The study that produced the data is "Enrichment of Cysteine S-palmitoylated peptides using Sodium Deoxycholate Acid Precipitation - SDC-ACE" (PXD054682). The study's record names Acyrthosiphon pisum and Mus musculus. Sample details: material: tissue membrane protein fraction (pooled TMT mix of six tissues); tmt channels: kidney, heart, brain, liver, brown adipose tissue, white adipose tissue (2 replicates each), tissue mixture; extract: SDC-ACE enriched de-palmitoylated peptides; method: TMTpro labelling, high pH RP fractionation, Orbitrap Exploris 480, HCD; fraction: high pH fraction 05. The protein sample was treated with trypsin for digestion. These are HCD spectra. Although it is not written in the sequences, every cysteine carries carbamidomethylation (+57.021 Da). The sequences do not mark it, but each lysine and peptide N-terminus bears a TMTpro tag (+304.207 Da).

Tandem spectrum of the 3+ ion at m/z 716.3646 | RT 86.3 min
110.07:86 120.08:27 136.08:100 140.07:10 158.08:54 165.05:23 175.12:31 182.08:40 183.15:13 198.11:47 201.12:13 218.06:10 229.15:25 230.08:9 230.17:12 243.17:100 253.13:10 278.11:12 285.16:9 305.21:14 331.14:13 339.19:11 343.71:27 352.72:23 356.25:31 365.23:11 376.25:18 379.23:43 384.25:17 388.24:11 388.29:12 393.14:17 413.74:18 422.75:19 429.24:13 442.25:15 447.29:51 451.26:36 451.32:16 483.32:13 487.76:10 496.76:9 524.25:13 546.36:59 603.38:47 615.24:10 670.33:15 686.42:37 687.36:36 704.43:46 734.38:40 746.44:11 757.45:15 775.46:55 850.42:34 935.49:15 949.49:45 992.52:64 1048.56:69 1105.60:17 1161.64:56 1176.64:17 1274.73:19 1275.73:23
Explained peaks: 182.08 is y1 | 376.25 is b1 | 447.29 is b2 | 546.36 is b3 | 603.38 is b4 | 704.43 is b5 | 775.46 is b6 | 935.49 is b7 | 992.52 is b8 | 1105.60 is b9 | 1176.64 is b10 | 686.42 is b5-H2O | 757.45 is b6-H2O | 285.16 is int LGN | 331.14 is int CGL | 393.14 is int YND | 136.08 is immonium Y | 305.21 is cleaved tag
Likeliest peptide: AAVGTACGLALGNYNDLY - 99%
Modifications: only the fixed ones; Chemical formula: C88[13C]7H148N22[15N]2O30S; Theoretical neutral mass: 2146.0689 Da; Mass error: +1.4 ppm; Intensity explained: 35%; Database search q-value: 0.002; Organism: Mus musculus; Observed mass: 2146.072 Da